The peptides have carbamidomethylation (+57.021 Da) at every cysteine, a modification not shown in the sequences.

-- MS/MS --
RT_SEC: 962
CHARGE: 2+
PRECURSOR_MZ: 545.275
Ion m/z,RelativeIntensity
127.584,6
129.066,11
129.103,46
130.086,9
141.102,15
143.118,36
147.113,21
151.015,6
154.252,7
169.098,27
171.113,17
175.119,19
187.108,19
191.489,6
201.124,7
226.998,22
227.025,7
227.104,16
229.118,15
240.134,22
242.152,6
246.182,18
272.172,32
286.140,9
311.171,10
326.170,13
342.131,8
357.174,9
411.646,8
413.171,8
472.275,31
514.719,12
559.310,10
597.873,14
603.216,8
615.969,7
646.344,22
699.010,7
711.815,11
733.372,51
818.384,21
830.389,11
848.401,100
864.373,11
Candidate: AGIDSSSPEVK (confident, 99%)
Modifications: none
Elemental formula: C45H76N12O19
Calculated mass: 1088.5350 Da
Explained intensity: 48%
Cleavages seen: 8 of 10
Source protein: Poly(rC)-binding protein 1 (PCBP1, Q15365)
Protein's organism: Homo sapiens
Neutral mass: 1088.535 Da
Cleavage: one end was not made by the enzyme
Peak annotations: b2+ at 129.066, y1-H2O+ at 129.103, y1-NH3+ at 130.086, y1+ at 147.113, b3+ at 242.152, y2+ at 246.182, int(GID) at 286.140, int(PEV) at 326.170, b4+ at 357.174, y4+ at 472.275, y5+ at 559.310, y6+ at 646.344, y7+ at 733.372, y8-H2O+ at 830.389, y8+ at 848.401

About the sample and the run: Organism: Homo sapiens. The peptides come from proteins digested with trypsin. Mass spectrometer Orbitrap Exploris 480, fragmentation HCD.